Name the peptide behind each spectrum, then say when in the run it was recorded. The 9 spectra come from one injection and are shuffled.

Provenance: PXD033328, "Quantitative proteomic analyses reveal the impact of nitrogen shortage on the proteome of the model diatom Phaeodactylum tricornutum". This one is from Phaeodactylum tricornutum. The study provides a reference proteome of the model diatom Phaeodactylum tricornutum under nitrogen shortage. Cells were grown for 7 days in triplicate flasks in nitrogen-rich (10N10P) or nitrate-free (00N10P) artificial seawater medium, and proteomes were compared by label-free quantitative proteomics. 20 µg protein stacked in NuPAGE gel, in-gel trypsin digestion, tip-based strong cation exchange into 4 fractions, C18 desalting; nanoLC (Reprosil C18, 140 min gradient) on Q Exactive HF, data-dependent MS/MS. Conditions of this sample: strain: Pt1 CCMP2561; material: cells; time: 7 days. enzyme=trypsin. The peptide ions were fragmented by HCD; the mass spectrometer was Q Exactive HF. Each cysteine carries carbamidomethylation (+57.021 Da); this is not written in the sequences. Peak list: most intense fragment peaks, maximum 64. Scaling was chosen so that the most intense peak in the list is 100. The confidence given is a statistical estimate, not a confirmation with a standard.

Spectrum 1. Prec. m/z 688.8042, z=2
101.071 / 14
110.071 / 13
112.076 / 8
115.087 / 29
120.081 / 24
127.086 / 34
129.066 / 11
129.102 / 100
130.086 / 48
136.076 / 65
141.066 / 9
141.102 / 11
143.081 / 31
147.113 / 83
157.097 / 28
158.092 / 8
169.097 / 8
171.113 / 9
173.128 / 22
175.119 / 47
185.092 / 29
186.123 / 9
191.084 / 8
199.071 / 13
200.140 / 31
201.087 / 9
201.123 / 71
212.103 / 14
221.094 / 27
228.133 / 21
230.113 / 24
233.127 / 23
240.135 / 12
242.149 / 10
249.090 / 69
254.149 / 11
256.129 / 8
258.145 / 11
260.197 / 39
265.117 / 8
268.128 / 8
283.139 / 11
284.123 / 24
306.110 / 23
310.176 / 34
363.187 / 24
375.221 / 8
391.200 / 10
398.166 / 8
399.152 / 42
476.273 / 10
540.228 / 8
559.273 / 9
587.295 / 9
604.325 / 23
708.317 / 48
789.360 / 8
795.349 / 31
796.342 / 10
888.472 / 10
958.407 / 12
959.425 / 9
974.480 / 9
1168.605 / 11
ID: M[+15.9949]TGLYSPADDYK (99%)
Peak annotations:
  129.102 y1-18
  130.086 y1-17
  136.076 imm. Y
  147.113 y1
  185.092 b2-64
  221.094 a2
  249.090 b2
  256.129 int SPA
  284.123 int PAD
  306.110 b3
  310.176 y2
  399.152 int PADD
  540.228 y4
  708.317 y6
  795.349 y7
  958.407 y8
Recorded at 31.4 min

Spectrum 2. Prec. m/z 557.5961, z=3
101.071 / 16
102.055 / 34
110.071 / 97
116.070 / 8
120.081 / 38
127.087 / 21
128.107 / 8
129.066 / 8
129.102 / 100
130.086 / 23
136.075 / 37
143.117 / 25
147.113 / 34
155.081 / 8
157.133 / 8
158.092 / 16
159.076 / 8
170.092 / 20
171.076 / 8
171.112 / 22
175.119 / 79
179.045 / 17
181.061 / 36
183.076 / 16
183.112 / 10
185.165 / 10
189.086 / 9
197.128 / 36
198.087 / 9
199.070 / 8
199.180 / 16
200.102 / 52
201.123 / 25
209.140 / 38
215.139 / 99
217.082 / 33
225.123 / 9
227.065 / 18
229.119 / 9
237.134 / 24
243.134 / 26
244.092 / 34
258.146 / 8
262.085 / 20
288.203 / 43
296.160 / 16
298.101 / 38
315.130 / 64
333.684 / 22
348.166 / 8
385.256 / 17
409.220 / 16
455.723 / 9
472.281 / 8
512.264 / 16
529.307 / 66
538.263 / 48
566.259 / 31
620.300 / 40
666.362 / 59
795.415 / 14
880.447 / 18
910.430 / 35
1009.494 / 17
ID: NM[+15.9949]GLSEIDEHGSPLR (99%)
Peak annotations:
  102.055 imm. E
  110.071 imm. H
  158.092 y1-17
  175.119 y1
  198.087 b2-64
  258.146 int GLS
  262.085 b2
  288.203 y2
  333.684 y6^2+
  385.256 y3
  455.723 y8^2+
  472.281 y4
  512.264 y9^2+
  529.307 y5
  620.300 y11^2+
  666.362 y6
  795.415 y7
  910.430 y8
Recorded at 34.6 min

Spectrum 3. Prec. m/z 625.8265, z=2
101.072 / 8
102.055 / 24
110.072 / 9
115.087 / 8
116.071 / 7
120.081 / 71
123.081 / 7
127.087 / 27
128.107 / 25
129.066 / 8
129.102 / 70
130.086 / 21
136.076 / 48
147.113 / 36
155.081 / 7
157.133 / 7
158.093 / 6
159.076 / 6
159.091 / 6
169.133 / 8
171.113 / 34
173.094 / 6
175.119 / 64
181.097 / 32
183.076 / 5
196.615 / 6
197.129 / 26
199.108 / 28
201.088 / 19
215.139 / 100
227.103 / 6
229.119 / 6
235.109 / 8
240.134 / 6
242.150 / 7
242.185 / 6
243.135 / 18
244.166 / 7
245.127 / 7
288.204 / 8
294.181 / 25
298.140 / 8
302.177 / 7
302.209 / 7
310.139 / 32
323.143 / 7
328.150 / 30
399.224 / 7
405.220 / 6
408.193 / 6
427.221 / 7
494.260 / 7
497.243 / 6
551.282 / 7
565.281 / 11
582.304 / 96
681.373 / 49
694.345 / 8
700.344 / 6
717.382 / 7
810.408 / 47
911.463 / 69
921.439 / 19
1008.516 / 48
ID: EIPTEVPFYR (99%)
Peak annotations:
  102.055 a1
  120.081 imm. F
  136.076 imm. Y
  158.093 y1-17
  169.133 int VP-28
  171.113 int PT-28
  175.119 y1
  181.097 int PT-18
  197.129 int VP
  199.108 int PT
  215.139 a2
  229.119 int EV
  243.135 b2
  245.127 int PF
  310.139 int PTE-18
  328.150 int PTE
  408.193 int PFY
  427.221 int PTEV
  565.281 y4-17
  582.304 y4
  681.373 y5
  810.408 y6
  911.463 y7
  1008.516 y8
Recorded at 64.4 min

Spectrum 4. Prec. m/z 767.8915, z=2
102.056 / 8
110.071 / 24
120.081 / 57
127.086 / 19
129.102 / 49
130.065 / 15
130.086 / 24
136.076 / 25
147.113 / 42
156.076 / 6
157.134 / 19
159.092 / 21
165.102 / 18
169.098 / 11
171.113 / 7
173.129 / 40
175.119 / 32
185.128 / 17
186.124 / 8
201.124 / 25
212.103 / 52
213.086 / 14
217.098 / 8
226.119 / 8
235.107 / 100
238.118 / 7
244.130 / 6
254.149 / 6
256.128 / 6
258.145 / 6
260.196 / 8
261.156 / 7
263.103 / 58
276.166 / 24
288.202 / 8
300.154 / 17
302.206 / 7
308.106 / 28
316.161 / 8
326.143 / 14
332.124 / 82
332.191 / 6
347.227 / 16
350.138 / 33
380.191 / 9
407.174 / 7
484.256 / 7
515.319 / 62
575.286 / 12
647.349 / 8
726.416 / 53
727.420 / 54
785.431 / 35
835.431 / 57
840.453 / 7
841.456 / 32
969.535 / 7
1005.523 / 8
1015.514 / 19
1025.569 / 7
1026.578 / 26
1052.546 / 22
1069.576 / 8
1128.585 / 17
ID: IADETGLPFTSAANK (99%)
Peak annotations:
  102.056 imm. E
  120.081 imm. F
  129.102 y1-18
  130.086 y1-17
  147.113 y1
  157.134 a2
  185.128 b2
  244.130 y2-17
  261.156 y2
  300.154 b3
  332.191 y3
  835.431 y8
  1005.523 y10
Recorded at 52.9 min

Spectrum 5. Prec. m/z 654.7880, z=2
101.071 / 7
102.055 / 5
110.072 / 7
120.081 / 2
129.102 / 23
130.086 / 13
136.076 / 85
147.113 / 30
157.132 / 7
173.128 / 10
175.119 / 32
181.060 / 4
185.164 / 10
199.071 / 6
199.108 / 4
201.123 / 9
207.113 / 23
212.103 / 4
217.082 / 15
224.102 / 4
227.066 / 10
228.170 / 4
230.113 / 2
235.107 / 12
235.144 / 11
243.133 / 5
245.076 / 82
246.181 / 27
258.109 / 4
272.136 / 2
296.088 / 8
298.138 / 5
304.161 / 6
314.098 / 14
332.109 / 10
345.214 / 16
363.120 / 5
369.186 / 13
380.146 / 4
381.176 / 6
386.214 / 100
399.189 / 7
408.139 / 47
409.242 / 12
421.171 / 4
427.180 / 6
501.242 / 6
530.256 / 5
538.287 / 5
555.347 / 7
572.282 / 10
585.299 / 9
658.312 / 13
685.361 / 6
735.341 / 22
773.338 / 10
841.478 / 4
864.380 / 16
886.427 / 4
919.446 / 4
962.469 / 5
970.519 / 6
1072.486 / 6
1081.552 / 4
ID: EDSLEYADPNR (99%)
Peak annotations:
  102.055 a1
  136.076 imm. Y
  173.128 int SL-28
  175.119 y1
  201.123 int SL
  212.103 int PN
  217.082 a2
  227.066 b2-18
  243.133 int LE
  245.076 b2
  272.136 y2-17
  314.098 b3-18
  332.109 b3
  369.186 y3-17
  386.214 y3
  427.180 b4-18
  501.242 y4
  572.282 y5
  735.341 y6
  864.380 y7
Another precursor seems to contribute: AYADIDGAPEER, charge 2, m/z 653.80; its peaks: b2 235.107, y2 304.161, b4 421.171, y4 530.256, y6 658.312, y7 773.338, y8 886.427, y10 1072.486
Recorded at 23.2 min

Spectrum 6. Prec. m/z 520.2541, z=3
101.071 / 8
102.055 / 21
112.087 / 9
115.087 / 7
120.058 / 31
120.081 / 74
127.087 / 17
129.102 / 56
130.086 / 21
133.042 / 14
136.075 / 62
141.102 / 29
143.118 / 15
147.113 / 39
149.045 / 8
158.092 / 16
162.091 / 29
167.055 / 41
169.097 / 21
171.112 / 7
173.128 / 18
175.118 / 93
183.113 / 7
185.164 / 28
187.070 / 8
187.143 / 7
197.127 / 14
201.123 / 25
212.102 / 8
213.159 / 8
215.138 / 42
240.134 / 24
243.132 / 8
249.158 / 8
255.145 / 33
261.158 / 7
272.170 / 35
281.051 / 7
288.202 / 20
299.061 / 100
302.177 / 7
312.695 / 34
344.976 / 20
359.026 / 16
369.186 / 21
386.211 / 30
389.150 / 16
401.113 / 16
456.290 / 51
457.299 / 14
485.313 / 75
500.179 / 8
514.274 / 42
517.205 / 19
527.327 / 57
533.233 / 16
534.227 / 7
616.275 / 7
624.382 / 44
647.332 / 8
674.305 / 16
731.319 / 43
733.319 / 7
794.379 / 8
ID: QCEVVLVGCGAPNR (98%)
Peak annotations:
  101.071 a1
  102.055 imm. E
  112.087 imm. R-17
  133.042 imm. C(cam)
  158.092 y1-17
  175.118 y1
  369.186 y3-17
  386.211 y3
  401.113 b3-17
  500.179 b4-17
  514.274 y5
  517.205 b4
  616.275 b5
  674.305 y6
  731.319 y7
Recorded at 36.1 min

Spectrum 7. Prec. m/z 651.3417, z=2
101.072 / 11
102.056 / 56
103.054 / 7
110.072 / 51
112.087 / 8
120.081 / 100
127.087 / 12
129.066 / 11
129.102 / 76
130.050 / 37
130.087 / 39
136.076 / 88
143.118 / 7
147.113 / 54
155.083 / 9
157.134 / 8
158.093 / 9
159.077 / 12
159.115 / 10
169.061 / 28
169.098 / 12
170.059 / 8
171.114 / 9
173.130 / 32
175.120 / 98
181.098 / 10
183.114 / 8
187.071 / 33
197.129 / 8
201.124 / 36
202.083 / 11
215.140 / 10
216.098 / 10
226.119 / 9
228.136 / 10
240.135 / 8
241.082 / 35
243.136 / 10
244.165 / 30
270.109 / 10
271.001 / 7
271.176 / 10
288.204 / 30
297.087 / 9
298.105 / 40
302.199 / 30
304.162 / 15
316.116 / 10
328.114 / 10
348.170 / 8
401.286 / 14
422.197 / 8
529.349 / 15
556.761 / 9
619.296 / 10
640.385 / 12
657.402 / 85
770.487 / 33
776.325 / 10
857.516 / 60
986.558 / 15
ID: EGEESLQQILR (99%)
Peak annotations:
  101.072 imm. Q
  102.056 a1
  112.087 imm. R-17
  158.093 y1-17
  159.077 a2
  169.061 b2-18
  175.120 y1
  187.071 b2
  271.176 y2-17
  288.204 y2
  298.105 b3-18
  316.116 b3
  401.286 y3
  529.349 y4
  640.385 y5-17
  657.402 y5
  770.487 y6
  857.516 y7
  986.558 y8
Recorded at 59.1 min

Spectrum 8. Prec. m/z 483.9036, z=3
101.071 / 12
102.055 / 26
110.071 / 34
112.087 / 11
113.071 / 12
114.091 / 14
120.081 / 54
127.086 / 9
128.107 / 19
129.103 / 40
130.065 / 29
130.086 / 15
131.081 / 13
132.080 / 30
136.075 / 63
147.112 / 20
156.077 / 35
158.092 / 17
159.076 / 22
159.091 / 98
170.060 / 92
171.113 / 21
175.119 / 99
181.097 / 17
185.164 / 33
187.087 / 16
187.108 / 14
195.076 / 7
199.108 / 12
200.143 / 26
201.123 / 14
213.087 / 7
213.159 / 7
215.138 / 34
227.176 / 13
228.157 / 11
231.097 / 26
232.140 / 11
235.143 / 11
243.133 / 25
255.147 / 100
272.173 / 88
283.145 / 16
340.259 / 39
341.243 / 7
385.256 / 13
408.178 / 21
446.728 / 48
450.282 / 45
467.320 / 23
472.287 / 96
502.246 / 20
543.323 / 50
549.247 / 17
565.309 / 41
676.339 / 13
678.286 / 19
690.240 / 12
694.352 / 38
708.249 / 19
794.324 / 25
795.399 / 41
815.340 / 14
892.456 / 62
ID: WLEEPTEDFKR (99%)
Peak annotations:
  102.055 imm. E
  112.087 imm. R-17
  120.081 imm. F
  158.092 y1-17
  159.091 imm. W
  175.119 y1
  272.173 a2
  446.728 y7^2+
  450.282 y3
  502.246 y8-18^2+
  565.309 y4
  676.339 y5-18
  694.352 y5
  795.399 y6
  892.456 y7
Recorded at 43.3 min

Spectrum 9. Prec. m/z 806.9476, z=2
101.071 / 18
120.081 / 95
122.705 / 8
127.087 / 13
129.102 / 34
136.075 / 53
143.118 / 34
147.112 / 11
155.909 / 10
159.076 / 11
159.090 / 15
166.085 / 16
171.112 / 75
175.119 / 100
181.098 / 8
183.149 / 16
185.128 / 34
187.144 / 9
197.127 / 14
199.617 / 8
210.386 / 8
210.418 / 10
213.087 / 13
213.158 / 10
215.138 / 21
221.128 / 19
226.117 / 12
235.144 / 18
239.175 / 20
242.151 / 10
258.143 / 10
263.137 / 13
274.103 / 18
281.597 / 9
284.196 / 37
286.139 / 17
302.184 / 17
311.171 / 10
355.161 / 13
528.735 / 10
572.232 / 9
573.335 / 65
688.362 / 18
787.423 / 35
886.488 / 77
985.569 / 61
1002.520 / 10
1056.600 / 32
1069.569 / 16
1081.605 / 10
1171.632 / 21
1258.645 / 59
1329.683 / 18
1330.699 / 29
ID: VALASDAVVVDVIADR (99%)
Peak annotations:
  143.118 a2
  159.076 int AS
  171.112 b2
  175.119 y1
  185.128 int AL
  213.158 int VI
  274.103 int ASD
  284.196 b3
  286.139 int DAV
  573.335 y5
  688.362 y6
  787.423 y7
  886.488 y8
  985.569 y9
  1056.600 y10
  1171.632 y11
  1258.645 y12
  1329.683 y13
Recorded at 88.9 min